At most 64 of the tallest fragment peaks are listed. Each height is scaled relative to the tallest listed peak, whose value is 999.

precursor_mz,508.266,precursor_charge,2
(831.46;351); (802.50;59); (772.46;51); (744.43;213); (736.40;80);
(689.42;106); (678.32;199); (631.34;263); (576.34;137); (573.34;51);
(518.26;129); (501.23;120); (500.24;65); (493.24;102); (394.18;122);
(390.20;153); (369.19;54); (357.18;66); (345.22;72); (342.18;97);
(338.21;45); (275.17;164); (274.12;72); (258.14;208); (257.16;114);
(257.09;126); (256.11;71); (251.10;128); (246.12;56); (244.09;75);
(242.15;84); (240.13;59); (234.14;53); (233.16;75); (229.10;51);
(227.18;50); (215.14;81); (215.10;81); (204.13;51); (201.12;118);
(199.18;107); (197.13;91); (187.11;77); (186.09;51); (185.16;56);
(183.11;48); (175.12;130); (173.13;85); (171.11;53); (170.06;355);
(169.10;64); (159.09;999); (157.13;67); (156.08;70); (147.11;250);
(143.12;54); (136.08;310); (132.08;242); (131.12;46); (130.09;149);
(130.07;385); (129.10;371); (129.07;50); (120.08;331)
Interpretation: (pyro)-QLLGQVC(cam)SK
Confidence: 0.90
Could also be: n/a
Calculated monoisotopic mass: 1014.5168 Da; Neutral mass: 1014.517 Da; Order not shown by the fragments: Q1-L3, G4-Q5
Fragment ions:
| m/z | ion |
|---|---|
| 129.10 | y1-H2O |
| 147.11 | y1 |
| 678.32 | y6 |
| 130.09 | y1-NH3 |
| 394.18 | y3 |
| 493.24 | y4 |
| 197.13 | a2 |
| 234.14 | y2 |
| 338.21 | b3 |

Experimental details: enzyme=trypsin. Precursors were fragmented using HCD; instrument: Q Exactive HF.